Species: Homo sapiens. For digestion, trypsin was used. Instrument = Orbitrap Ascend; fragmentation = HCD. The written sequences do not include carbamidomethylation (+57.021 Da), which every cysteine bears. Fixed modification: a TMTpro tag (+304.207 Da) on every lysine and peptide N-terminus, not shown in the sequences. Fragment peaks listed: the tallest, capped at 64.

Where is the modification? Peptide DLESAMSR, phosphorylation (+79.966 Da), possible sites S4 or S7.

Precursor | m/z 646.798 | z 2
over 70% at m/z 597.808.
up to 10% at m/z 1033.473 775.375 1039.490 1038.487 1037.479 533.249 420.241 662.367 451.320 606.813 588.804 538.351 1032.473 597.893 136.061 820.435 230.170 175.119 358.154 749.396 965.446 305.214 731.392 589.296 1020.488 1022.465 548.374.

The site is S7: DLESAMS(ph)R. On the basis of b4 at 749.396 and b5 at 820.435, the site that fits is S7, not S4.

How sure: 99%
Matched peaks: y1 (175.119); intact tag (305.214); b1 (420.241); y5-H3PO4 (533.249); p-H3PO4(2+) (597.808); b3 (662.367); b4-H2O (731.392); b4 (749.396); y7-H3PO4 (775.375); b5 (820.435); b7-H3PO4 (1020.488)